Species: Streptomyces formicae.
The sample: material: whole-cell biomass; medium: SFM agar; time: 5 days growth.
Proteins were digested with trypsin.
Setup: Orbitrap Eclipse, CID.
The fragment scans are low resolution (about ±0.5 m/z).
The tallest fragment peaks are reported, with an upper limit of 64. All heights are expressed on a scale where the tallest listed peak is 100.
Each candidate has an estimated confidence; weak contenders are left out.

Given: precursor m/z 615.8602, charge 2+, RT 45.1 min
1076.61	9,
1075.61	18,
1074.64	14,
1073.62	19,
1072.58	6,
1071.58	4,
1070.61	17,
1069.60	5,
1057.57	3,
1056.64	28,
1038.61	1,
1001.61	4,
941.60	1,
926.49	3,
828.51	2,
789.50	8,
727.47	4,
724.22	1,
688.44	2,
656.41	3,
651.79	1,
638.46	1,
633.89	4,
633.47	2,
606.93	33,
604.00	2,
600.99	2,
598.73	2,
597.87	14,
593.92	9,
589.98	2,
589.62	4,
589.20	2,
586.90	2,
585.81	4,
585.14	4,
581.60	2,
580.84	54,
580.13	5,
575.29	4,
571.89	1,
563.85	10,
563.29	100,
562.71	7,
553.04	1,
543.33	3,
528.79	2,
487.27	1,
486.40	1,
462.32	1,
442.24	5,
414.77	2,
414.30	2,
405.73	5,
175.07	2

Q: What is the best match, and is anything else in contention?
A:
1. (tmtpro)-HTIATLDR - 0.99

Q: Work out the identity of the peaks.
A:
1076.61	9 unknown,
1075.61	18 unknown,
1074.64	14 unknown,
1073.62	19 unknown,
1072.58	6 unknown,
1071.58	4 unknown,
1070.61	17 unknown,
1069.60	5 unknown,
1057.57	3 b7 M+1,
1056.64	28 b7,
1038.61	1 b7-H2O,
1001.61	4 unknown,
941.60	1 b6,
926.49	3 unknown,
828.51	2 b5,
789.50	8 y7,
727.47	4 b4,
724.22	1 unknown,
688.44	2 y6,
656.41	3 b3,
651.79	1 unknown,
638.46	1 b3-H2O,
633.89	4 unknown,
633.47	2 unknown,
606.93	33 prec-H2O++,
604.00	2 unknown,
600.99	2 unknown,
598.73	2 unknown,
597.87	14 unknown,
593.92	9 unknown,
589.98	2 unknown,
589.62	4 unknown,
589.20	2 unknown,
586.90	2 unknown,
585.81	4 unknown,
585.14	4 unknown,
581.60	2 unknown,
580.84	54 unknown,
580.13	5 unknown,
575.29	4 y5,
571.89	1 unknown,
563.85	10 unknown,
563.29	100 unknown,
562.71	7 unknown,
553.04	1 unknown,
543.33	3 b2,
528.79	2 b7++,
487.27	1 unknown,
486.40	1 unknown,
462.32	1 unknown,
442.24	5 b1,
414.77	2 unknown,
414.30	2 a1,
405.73	5 unknown,
175.07	2 unknown